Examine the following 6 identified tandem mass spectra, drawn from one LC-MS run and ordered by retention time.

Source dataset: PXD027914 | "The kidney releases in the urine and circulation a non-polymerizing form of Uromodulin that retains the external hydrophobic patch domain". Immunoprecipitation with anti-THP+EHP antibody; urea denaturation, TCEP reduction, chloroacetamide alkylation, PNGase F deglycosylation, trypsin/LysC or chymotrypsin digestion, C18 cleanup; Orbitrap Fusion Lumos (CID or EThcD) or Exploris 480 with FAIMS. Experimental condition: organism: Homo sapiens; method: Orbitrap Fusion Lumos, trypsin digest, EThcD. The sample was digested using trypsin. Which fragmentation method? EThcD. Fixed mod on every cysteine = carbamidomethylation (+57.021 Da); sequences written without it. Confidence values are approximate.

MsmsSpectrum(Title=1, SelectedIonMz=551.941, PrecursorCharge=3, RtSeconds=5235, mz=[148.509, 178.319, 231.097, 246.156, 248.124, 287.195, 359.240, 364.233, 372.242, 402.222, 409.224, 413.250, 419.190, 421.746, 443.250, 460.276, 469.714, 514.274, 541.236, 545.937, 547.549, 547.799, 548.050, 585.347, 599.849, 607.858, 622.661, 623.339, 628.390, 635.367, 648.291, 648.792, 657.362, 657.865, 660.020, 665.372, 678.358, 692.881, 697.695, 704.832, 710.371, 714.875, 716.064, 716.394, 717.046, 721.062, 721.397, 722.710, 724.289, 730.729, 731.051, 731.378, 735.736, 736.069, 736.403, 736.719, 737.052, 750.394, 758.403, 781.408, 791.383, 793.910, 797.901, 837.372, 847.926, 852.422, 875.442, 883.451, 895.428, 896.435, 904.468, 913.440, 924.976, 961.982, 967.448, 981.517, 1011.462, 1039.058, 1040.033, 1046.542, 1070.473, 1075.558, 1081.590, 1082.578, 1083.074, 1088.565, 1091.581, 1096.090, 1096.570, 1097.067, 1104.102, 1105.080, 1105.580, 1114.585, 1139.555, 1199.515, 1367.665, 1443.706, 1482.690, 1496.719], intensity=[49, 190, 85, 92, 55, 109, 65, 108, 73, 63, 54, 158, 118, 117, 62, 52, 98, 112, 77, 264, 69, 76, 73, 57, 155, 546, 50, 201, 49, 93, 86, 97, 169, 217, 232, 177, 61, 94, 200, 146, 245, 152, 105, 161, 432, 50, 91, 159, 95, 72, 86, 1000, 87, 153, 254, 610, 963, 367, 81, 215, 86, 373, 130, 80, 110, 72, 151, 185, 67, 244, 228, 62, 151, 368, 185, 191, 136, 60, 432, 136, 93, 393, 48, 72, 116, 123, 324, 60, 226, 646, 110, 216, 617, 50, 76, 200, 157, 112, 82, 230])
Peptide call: HGDVDEALTDELLAR
ID confidence: 0.90
Other possibilities: -
Modified residues: none
Formula: C69H112N20O27
Explained intensity: 12%
Observed mass: 1652.801 Da
Identified fragments: 246.156 y2, 359.240 y3, 409.224 y7^2, 419.190 b8^2, 469.714 b9^2, 541.236 c5, 545.937 precursor-H2O^3, 585.347 z5, 648.291 b12^2, 648.792 b12^2 iso1, 704.832 b13^2, 716.394 y6, 724.289 b7, 837.372 b8, 1070.473 c10, 1114.585 z10, 1199.515 c11, 1443.706 z13, 1496.719 c14

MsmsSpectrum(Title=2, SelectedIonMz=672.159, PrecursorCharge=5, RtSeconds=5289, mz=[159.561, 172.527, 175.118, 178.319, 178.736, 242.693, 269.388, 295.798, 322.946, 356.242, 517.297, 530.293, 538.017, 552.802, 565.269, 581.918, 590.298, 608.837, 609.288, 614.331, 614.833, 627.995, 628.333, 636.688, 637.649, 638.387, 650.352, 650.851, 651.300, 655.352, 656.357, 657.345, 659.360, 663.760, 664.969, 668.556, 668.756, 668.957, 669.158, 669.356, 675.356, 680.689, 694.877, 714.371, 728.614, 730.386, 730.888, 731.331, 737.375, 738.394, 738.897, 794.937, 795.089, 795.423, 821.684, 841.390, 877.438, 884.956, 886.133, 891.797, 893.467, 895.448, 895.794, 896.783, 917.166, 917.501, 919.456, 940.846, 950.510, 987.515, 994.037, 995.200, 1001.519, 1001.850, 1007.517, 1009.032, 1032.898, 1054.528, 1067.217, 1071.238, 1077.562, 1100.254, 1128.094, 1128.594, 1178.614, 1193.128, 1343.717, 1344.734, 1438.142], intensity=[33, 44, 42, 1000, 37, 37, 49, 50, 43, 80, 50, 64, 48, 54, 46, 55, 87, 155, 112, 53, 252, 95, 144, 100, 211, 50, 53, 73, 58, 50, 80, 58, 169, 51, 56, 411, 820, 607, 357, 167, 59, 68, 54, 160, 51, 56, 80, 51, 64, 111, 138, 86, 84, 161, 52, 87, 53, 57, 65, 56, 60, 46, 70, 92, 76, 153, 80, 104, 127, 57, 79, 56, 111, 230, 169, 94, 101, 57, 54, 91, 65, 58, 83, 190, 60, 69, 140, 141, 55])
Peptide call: EDIYARPLHPYTQALLSATPTIHPDPSKPK
ID confidence: 0.99
Other possibilities: -
Modified residues: none
Formula: C153H238N40O45
Explained intensity: 57%
Observed mass: 3355.759 Da
Identified fragments: 356.242 z3, 530.293 y15^3, 608.837 y11^2, 609.288 c5, 627.995 b16^3, 628.333 b16^3 iso1, 650.352 y12-H2O^2, 650.851 y12-NH3^2, 655.352 z6, 656.357 z6+H, 659.360 y12^2, 668.556 precursor-H2O^5, 668.756 precursor-NH3^5, 668.957 precursor-NH3^5 iso1, 669.158 precursor-NH3^5 iso2, 669.356 precursor-NH3^5 iso3, 680.689 b18^3, 694.877 y13^2, 714.371 b19^3, 730.386 z14^2, 730.888 z14^2 iso1, 731.331 b6-NH3, 737.375 c12^2, 738.394 y14^2, 738.897 y14^2 iso1, 794.937 y15^2, 795.089 z22^3, 795.423 z22^3 iso1, 884.956 b15^2, 893.467 c15^2, 917.166 z25^3, 917.501 z25^3 iso1, 940.846 z26^3, 995.200 z27^3, 1001.519 c27^3, 1001.850 c27^3 iso1, 1032.898 z28^3, 1071.238 z29^3, 1128.094 c20^2, 1128.594 c20^2 iso1, 1178.614 c21^2

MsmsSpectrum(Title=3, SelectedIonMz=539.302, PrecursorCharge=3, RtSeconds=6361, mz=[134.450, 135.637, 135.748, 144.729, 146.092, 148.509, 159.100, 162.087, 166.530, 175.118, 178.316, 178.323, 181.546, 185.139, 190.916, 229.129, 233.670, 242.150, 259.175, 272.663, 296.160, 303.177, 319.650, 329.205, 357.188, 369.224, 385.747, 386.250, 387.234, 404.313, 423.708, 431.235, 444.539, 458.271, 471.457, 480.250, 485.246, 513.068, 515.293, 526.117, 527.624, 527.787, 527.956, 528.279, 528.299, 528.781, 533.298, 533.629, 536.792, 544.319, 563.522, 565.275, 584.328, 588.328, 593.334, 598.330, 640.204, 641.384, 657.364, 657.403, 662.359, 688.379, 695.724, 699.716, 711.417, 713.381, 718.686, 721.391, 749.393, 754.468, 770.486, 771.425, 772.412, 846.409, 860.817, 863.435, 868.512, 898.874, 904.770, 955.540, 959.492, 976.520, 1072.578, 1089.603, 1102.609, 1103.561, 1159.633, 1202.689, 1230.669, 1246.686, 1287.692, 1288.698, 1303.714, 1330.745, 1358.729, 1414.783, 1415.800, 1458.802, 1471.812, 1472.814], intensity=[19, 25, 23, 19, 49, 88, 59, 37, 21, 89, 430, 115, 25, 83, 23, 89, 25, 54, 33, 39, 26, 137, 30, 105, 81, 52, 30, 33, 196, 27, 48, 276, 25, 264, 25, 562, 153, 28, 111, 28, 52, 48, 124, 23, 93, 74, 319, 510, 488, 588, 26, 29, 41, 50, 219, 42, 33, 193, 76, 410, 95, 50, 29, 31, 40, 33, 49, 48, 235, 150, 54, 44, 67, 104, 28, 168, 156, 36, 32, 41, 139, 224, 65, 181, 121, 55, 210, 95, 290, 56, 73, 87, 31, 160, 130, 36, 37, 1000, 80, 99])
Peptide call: QLAGAGFSNLLLQQR
ID confidence: 0.99
Other possibilities: -
Modified residues: none
Formula: C71H118N22O21
Explained intensity: 66%
Observed mass: 1614.884 Da
Identified fragments: 146.092 c1, 159.100 z1, 175.118 y1, 242.150 b2, 259.175 c2, 272.663 y4^2, 296.160 b3-NH3, 303.177 y2, 329.205 y5^2, 385.747 y6^2, 387.234 c4, 431.235 y3, 458.271 c5, 515.293 c6, 528.299 z4, 533.298 precursor-H2O^3, 533.629 precursor-NH3^3, 544.319 y4, 588.328 y10^2, 641.384 z5, 657.403 y5, 662.359 c7, 749.393 c8, 754.468 z6, 770.486 y6, 846.409 b9, 863.435 c9, 868.512 z7, 955.540 z8, 959.492 b10, 976.520 c10, 1072.578 b11, 1089.603 c11, 1102.609 z9, 1159.633 z10, 1202.689 c12, 1230.669 z11, 1246.686 y11, 1287.692 z12, 1288.698 z12+H, 1303.714 y12, 1330.745 c13, 1358.729 z13, 1458.802 c14, 1471.812 z14, 1472.814 z14+H

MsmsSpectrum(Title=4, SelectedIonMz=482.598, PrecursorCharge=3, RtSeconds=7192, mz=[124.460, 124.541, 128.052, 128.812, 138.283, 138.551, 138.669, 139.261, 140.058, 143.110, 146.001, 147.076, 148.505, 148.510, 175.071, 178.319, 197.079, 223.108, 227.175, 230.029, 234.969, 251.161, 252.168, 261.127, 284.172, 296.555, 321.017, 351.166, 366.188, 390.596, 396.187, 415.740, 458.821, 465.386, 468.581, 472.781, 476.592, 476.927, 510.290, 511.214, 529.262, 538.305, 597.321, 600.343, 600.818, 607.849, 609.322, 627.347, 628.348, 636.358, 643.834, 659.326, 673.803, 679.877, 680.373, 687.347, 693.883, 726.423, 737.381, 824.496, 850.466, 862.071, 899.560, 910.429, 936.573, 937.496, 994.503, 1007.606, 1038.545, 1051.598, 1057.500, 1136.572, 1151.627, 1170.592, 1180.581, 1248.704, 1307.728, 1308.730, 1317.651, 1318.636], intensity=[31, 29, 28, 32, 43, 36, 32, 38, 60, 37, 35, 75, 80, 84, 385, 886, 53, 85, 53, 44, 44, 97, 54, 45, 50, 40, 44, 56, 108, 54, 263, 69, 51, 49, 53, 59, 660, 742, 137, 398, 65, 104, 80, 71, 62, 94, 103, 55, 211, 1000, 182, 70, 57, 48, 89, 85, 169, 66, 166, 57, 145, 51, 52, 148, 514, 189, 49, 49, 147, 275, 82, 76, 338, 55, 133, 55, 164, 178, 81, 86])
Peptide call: SSGFDLILSTLRH
ID confidence: 0.99
Other possibilities: -
Modified residues: none
Formula: C64H104N18O20
Explained intensity: 60%
Observed mass: 1444.772 Da
Identified fragments: 140.058 z1, 147.076 a2, 175.071 b2, 227.175 LI internal, 396.187 c4, 476.592 precursor-H2O^3, 476.927 precursor-H2O^3 iso1, 510.290 z4, 511.214 c5, 597.321 z5, 607.849 y10^2, 627.347 y11-H2O^2, 628.348 z11^2, 636.358 y11^2, 679.877 y12^2, 726.423 y6, 737.381 c7, 824.496 z7+H, 850.466 c8, 936.573 z8, 937.496 c9, 1038.545 c10, 1051.598 z9, 1151.627 c11, 1307.728 c12, 1308.730 c12 iso1

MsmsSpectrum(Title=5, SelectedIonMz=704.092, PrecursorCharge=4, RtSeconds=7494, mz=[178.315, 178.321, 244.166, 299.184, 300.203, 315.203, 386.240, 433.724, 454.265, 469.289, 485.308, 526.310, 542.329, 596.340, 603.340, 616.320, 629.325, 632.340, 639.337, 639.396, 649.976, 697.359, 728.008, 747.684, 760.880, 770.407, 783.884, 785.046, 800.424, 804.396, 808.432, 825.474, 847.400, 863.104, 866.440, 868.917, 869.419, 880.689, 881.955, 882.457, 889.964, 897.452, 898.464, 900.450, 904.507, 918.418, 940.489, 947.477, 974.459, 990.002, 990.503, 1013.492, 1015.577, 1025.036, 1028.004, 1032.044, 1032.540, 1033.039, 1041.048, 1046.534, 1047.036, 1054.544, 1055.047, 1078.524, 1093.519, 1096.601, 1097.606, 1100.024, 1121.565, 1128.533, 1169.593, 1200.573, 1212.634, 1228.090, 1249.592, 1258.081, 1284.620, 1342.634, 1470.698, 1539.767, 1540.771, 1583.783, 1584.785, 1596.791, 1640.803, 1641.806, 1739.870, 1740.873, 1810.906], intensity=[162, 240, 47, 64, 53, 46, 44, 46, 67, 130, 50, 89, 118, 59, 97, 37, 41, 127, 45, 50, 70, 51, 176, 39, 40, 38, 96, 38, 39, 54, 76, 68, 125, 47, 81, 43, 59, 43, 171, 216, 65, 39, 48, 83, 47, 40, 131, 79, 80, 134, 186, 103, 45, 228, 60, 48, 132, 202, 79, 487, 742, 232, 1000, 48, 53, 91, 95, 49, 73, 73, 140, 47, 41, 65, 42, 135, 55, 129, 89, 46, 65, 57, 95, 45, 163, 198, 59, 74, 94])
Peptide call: KPGDVDMTIFRENSEDIYAGIEWK
ID confidence: 0.99
Other possibilities: -
Modified residues: none
Formula: C125H189N31O41S
Explained intensity: 19%
Observed mass: 2812.339 Da
Identified fragments: 300.203 c3, 433.724 y7^2, 616.320 z5, 629.325 c6, 632.340 y5, 639.337 c11^2, 649.976 b17^3, 728.008 b19^3, 760.880 c13^2, 804.396 c14^2, 847.400 z14^2, 866.440 y7, 868.917 c15^2, 869.419 c15^2 iso1, 974.459 b17^2, 1028.004 z17^2, 1078.524 z9, 1093.519 z18^2, 1100.024 c19^2, 1121.565 c10, 1128.533 c20^2, 1200.573 z20^2, 1249.592 c22^2, 1258.081 z21^2, 1342.634 c23^2
Likely co-fragmented peptide: LTDYFLQDRDWLGVAAPK (3+), giving 244.166 y2, 315.203 y3, 386.240 y4, 485.308 y5, 542.329 y6

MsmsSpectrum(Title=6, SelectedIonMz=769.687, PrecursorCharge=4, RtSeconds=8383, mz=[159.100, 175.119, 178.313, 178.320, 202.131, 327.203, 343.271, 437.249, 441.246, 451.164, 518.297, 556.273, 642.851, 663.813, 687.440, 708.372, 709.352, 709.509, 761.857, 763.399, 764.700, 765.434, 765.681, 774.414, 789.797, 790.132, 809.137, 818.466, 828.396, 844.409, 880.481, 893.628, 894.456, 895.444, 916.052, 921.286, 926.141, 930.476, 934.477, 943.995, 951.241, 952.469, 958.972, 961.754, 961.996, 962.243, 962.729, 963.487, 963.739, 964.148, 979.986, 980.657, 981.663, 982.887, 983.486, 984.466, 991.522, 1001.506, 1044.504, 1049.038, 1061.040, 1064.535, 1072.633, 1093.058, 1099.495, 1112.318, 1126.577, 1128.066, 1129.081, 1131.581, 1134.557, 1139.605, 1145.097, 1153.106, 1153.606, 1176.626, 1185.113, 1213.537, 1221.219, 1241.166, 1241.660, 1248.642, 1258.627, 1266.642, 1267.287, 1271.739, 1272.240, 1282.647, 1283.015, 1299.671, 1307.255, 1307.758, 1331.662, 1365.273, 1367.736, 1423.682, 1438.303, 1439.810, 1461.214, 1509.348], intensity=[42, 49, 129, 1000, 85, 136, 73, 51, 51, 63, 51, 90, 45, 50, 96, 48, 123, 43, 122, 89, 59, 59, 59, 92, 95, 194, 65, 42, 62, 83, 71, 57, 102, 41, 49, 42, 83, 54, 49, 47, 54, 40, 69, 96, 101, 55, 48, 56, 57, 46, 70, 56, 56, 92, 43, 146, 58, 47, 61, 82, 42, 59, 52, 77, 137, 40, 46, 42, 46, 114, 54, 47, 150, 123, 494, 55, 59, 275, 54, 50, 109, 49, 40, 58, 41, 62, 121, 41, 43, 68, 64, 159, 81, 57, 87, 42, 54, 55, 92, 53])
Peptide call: LVLRPLIASHKQDIIDLAEQIGTADFAK
ID confidence: 0.99
Other possibilities: -
Modified residues: none
Formula: C139H231N37O41
Explained intensity: 25%
Observed mass: 3074.719 Da
Identified fragments: 202.131 z2, 343.271 c3, 687.440 c12^2, 709.352 y7, 709.509 c6, 765.434 precursor-NH3^4, 765.681 precursor-NH3^4 iso1, 789.797 b21^3, 790.132 b21^3 iso1, 893.628 c8, 934.477 z9, 980.657 c9, 981.663 c9 iso1, 982.887 c27^3, 1049.038 z19^2, 1128.066 z21^2, 1134.557 z11, 1221.219 c22^2, 1241.166 z23^2, 1241.660 z23^2 iso1, 1248.642 z12+H, 1271.739 c23^2, 1272.240 c23^2 iso1, 1307.255 c24^2, 1307.758 c24^2 iso1, 1367.736 z25^2, 1438.303 c26^2